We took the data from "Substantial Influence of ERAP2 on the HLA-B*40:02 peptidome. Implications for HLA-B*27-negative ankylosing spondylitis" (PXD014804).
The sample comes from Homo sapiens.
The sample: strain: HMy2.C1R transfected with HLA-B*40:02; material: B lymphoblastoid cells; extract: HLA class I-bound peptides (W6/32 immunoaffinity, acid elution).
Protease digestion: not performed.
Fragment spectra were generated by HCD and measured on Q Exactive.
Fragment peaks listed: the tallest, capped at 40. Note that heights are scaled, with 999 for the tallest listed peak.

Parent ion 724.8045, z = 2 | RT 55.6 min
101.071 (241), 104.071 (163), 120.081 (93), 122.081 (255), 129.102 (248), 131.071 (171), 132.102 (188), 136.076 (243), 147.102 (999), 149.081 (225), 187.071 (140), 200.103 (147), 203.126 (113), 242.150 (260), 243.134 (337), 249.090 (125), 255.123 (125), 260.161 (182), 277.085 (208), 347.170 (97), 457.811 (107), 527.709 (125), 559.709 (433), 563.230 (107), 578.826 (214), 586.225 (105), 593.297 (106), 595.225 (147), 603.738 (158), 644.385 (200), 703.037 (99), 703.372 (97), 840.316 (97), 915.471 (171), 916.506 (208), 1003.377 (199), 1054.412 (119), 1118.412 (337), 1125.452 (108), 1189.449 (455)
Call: M[Oxidation]EYDREYDAQL 99%
Calculated monoisotopic mass: 1447.5926 Da; Intensity explained: 46%; Backbone bonds with an ion: 6 of 10; Protein's organism: Homo sapiens; Neutral mass: 1447.594 Da; Residues the ladder does not order: M1-E2, Y3-E6
Peak labels:
132.10	y1
260.16	y2
277.09	b2
840.32	b6
1003.38	b7
1118.41	b8
559.71	b8^2
1189.45	b9
595.23	b9^2
242.15	y2-18
243.13	y2-17
1054.41	b8-64
1125.45	b9-64
586.23	b9-18^2
249.09	a2
101.07	imm Q
136.08	imm Y